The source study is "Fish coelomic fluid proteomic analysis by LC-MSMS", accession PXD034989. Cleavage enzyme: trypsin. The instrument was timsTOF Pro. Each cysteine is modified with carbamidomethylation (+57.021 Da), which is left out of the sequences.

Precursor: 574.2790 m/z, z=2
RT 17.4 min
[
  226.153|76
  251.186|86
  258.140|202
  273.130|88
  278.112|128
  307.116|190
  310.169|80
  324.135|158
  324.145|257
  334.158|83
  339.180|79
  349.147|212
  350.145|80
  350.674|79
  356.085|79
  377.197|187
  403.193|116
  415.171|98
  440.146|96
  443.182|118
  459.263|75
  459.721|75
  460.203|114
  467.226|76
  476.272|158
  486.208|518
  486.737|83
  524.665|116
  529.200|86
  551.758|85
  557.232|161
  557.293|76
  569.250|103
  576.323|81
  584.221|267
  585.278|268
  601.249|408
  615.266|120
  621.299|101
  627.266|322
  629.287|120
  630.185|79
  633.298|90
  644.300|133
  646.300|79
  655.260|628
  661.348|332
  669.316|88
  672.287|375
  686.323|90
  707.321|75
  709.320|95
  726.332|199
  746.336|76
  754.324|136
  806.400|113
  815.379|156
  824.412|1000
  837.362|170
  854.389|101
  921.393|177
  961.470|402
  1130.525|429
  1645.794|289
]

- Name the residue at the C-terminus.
  Lysine, symbol K.

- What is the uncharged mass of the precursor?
  Multiplying (m/z − 1.00728) by 2 gives a neutral mass of 1146.543 Da.

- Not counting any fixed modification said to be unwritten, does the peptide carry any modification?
  Nope.

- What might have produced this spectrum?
  #1 WHYNAVTEK, 99%

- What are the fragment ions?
  278.11,int(YN)
324.15,b2
349.15,int(YNA)
415.17,int(HYN)
476.27,y4
486.21,int(HYNA)
584.22,b4-NH3
601.25,b4
655.26,b5-NH3
661.35,y6
672.29,b5
754.32,b6-NH3
806.40,y7-H2O
824.41,y7
854.39,b7-H2O
961.47,y8

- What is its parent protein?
  Kunitz-type protease inhibitor 1-like isoform X1 (LOC113117742, A0A6P6R9K8, Carassius auratus), residues 254 to 262; the same sequence is also encoded elsewhere (other genes: 27).

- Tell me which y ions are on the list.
  y4, y6, y7 and y8.